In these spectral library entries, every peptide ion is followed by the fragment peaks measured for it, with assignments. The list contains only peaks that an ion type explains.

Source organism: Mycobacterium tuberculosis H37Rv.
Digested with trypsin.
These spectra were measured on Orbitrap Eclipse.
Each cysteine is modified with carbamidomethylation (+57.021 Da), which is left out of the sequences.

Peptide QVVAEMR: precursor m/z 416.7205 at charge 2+
158.092   35 <y1-17> / 175.119   100 <y1> / 200.139   22 <a2> / 210.124   12 <b2-18> / 289.132   10 <y2-17> / 306.160   40 <y2> / 310.174   5 <b3-17> / 407.714   12 <prec-18^2+> / 435.202   12 <y3> / 506.239   51 <y4>
605.307   64 <y5>
ID confidence: 99%

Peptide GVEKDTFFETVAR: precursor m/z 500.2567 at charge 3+
120.081   100 <immonium F> / 129.102   43 <a2> / 143.118   35 <internal VA-28> / 171.113   11 <internal VA> / 173.129   8 <internal TV-28> / 175.119   28 <y1> / 201.124   8 <internal TV> / 229.130   10 <y2-17> / 246.157   21 <y2> / 249.124   10 <internal TF>
277.119   8 <internal FE> / 345.225   24 <y3> / 446.274   76 <y4> / 511.249   6 <b5-18> / 529.264   7 <b5> / 557.306   23 <y5-18> / 575.316   62 <y5> / 598.800   10 <y10-17^2+> / 612.304   7 <b6-18> / 630.312   18 <b6>
722.387   39 <y6> / 749.385   6 <a7> / 759.370   11 <b7-18> / 777.380   27 <b7> / 1085.540   12 <y9>
ID confidence: 99%

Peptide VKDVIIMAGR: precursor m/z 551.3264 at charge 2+
158.092   5 <y1-17> / 175.119   23 <y1> / 211.144   12 <b2-17> / 228.172   11 <b2> / 343.199   12 <b3> / 434.219   13 <y4> / 442.266   9 <b4> / 501.793   11 <y9^2+> / 547.305   29 <y5> / 660.389   43 <y6>
759.457   26 <y7> / 874.485   100 <y8> / 1002.585   5 <y9>
ID confidence: 99%